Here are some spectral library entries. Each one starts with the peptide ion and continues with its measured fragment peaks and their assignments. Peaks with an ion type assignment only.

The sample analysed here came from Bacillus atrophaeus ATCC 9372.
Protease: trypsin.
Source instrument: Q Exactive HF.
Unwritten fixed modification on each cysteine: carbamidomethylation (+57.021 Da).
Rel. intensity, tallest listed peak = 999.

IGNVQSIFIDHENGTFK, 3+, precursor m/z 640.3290
147.113 411 y1+
171.113 468 b2+
172.072 497 internal-GN
201.122 347 internal-SI
271.140 436 internal-GNV
285.155 768 b3+
294.180 357 y2+
695.337 555 y6+
704.344 399 y12++
759.863 528 y13-NH3++
832.402 668 y7+
903.444 284 y16++
947.419 806 y8+
1060.504 686 y9+
1207.564 999 y10+
1320.652 324 y11+
1407.673 580 y12+
Assignment confidence: 0.99

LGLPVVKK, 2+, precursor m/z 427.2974
70.066 95 immonium P
72.081 119 immonium V
84.081 99 immonium K-NH3
86.097 999 immonium L/I
129.102 102 y1-H2O+
130.086 34 y1-NH3+
143.118 44 a2+
147.113 50 y1+
169.133 40 internal-PV-CO
171.112 108 b2+
197.128 73 internal-PV
228.170 63 internal-VK
275.207 68 y2+
284.195 20 b3+
285.702 133 y5++
296.197 97 internal-PVV
342.245 26 y6++
374.275 58 y3+
424.293 29 internal-PVVK
570.395 324 y5+
740.499 41 y7+
Assignment confidence: 0.99

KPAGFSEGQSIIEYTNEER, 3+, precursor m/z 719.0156
175.119 149 y1+
198.087 207 internal-QS-H2O
201.123 71 internal-SI
215.138 97 internal-IE-CO
216.098 118 internal-QS
243.133 124 internal-IE
304.162 112 y2+
329.181 70 internal-QSI
433.201 72 y3+
486.233 167 b10-H2O++
547.247 204 y4+
648.294 411 y5+
717.352 113 b7+
811.358 780 y6+
902.434 178 b9+
922.392 141 y7-H2O+
940.399 999 y7+
971.456 331 b10-H2O+
989.466 390 b10+
1053.484 836 y8+
1102.548 373 b11+
Assignment confidence: 0.99

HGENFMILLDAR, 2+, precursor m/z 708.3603
110.071 936 immonium H
175.119 230 y1+
195.087 441 b2+
246.156 999 y2+
306.118 147 b3-H2O+
324.130 107 b3+
438.172 71 b4+
585.237 105 b5+
587.352 114 y5+
699.359 109 parent-H2O++
699.849 137 parent-NH3++
700.434 101 y6+
716.280 90 b6+
829.363 118 b7+
831.480 170 y7+
942.449 84 b8+
978.545 110 y8+
1092.578 159 y9+
1170.559 126 b10+
1221.629 191 y10+
1278.649 415 y11+
Assignment confidence: 0.99